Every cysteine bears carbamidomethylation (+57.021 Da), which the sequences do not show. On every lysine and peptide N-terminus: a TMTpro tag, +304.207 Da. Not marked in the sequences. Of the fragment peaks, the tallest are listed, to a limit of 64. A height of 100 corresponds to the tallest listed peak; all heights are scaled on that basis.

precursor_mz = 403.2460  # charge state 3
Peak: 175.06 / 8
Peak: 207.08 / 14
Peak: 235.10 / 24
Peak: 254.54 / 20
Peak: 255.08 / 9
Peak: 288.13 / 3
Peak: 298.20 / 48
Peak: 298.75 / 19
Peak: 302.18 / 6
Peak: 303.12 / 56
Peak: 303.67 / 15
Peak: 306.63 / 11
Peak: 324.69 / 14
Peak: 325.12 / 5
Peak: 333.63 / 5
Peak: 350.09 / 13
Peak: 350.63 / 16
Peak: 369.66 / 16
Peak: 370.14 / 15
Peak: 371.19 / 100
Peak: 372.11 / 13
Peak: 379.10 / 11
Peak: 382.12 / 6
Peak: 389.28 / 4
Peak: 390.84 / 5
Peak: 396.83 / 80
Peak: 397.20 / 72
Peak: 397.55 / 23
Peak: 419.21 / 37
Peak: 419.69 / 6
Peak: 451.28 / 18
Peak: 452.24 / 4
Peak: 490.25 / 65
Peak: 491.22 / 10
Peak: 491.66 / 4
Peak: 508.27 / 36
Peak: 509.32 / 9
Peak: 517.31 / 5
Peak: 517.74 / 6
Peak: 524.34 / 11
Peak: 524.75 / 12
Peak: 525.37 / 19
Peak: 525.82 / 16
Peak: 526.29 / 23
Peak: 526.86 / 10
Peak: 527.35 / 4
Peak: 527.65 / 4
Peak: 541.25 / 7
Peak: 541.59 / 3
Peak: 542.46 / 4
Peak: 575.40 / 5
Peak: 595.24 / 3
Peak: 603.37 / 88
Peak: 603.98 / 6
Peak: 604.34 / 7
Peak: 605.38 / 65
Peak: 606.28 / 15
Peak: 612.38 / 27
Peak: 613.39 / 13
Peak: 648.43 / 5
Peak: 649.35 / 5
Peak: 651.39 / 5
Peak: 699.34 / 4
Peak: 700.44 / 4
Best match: GQLPHPVR (99%)
PTMs: only the fixed ones; Precursor mass error: +0.3 ppm; Bonds covered: 5 of 7; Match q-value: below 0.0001; Neutral mass: 1206.716 Da; Residues whose order the peaks leave open: G1-Q2, P6-V7
Assigned peaks: y1 175.06, y3 371.19, y4 508.27, y4++ 254.54, y5 605.38, y5++ 303.12, b2 490.25, b3 603.37, b4 700.44, b5++ 419.21, b7++ 517.31, a3 575.40, parent-H2O+++ 397.20, y3 M+1 372.11, b2 M+1 491.22, y4 M+1 509.32, y5 M+1 606.28

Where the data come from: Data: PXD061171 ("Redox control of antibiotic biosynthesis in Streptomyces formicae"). Species: Streptomyces formicae. Sample details: material: whole-cell biomass; medium: SFM agar; time: 5 days growth. Digestion was done with trypsin. The measurements used Orbitrap Eclipse as the mass spectrometer and CID for fragmentation. Low-resolution MS/MS; allow 0.5 m/z on fragment masses.